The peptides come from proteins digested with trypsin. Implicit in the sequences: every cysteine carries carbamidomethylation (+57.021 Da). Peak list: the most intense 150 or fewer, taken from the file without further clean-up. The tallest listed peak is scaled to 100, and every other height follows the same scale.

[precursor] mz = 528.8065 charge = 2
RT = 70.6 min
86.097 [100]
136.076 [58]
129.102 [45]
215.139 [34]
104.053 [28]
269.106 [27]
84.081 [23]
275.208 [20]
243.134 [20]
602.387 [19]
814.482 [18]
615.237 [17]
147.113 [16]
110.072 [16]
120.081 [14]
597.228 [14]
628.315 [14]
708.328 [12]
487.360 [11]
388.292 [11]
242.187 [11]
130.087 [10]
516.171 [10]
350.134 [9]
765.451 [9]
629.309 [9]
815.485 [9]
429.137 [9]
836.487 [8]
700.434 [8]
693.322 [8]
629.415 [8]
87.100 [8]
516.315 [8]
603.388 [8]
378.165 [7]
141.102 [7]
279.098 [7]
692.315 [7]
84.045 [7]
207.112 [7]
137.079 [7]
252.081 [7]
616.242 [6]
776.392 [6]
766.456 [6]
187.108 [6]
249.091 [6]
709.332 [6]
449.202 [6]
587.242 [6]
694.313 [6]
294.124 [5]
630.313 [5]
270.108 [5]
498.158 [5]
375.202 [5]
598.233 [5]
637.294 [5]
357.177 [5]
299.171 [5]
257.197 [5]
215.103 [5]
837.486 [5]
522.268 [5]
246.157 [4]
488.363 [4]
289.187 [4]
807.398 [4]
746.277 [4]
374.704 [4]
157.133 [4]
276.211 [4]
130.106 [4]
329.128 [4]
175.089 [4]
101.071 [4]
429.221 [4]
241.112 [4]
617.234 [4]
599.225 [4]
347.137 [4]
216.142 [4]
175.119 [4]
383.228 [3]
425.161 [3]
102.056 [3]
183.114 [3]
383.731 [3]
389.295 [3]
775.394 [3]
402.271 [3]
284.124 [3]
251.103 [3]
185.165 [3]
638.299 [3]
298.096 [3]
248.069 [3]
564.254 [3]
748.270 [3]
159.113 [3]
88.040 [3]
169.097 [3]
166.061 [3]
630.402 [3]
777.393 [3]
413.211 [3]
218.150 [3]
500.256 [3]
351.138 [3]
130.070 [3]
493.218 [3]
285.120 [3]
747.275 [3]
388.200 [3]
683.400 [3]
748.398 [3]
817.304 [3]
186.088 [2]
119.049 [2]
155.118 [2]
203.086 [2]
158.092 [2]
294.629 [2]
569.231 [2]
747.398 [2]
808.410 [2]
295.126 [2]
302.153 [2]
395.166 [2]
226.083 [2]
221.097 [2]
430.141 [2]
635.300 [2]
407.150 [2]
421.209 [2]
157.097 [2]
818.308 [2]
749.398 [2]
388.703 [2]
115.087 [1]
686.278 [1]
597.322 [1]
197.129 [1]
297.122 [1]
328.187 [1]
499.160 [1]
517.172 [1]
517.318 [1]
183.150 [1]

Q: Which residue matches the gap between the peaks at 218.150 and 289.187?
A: The distance between the peaks is 71.037, which fits the residue mass of alanine (A), 71.037.

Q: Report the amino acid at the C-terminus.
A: Lysine, written K.

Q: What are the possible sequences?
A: IENALNLAAK, very strong

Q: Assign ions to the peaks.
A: 147.113 is y1; 218.150 is y2; 289.187 is y3; 402.271 is y4; 516.315 is y5; 700.434 is y7; 814.482 is y8; 243.134 is b2; 357.177 is b3; 129.102 is y1-H2O; 130.087 is y1-NH3; 215.139 is a2; 299.171 is int(NAL); 413.211 is int(NALN); 84.045 is immonium E-H2O; 84.081 is immonium K-NH3; 86.097 is immonium L/I; 102.056 is immonium E; 87.100 is immonium L/I isotope; 130.106 is y1-H2O isotope; 216.142 is a2 isotope; 517.318 is y5 isotope; 815.485 is y8 isotope
Probable second peptide in the scan: LM[Oxidation]RPNFIGAAGM[Oxidation]NR [z=3] - 175.119 is y1; 493.218 is y4; 564.254 is y5; 692.315 is y7; 775.394 is b6